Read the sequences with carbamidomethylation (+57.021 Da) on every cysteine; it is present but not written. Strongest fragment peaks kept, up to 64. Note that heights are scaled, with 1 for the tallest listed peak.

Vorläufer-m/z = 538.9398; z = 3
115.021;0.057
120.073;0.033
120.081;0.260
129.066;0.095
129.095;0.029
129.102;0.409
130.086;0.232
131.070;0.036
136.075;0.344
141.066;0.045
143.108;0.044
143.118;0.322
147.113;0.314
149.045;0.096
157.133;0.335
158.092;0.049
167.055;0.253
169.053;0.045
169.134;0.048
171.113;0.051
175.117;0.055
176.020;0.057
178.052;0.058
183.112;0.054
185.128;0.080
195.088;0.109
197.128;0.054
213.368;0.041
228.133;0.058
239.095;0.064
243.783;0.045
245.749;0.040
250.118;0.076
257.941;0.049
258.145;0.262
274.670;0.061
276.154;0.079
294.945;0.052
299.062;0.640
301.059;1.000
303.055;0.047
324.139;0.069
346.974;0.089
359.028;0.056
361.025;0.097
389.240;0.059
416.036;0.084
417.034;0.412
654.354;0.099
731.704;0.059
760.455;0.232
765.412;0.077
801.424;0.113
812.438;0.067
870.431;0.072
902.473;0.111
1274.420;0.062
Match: AGLNYGHTFGHAIEK
Match probability: 0.99
Molecular formula: C73H107N21O21
Monoisotopic mass: 1613.7950 Da
Matched intensity: 30%
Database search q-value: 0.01
Source protein: 3-dehydroquinate synthase (aroB, P56081)
Position in protein: 225-239
Taxon: Helicobacter pylori
Order taken from the database: A1-G2, L3-H7, G10-A12
Peak identities: 129.102 y(1)-H2O; 136.075 Imm-Y; 147.113 y(1); 258.145 y(2)-H2O; 120.081 Imm-F; 130.086 y(1)-NH3; 801.424 y(7); 902.473 y(8); 654.354 y(6); 129.066 b(2); 276.154 y(2); 389.240 y(3)

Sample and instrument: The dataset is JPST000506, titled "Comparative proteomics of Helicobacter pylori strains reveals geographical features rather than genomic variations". Experimental condition: organism: Helicobacter pylori. Protease: trypsin.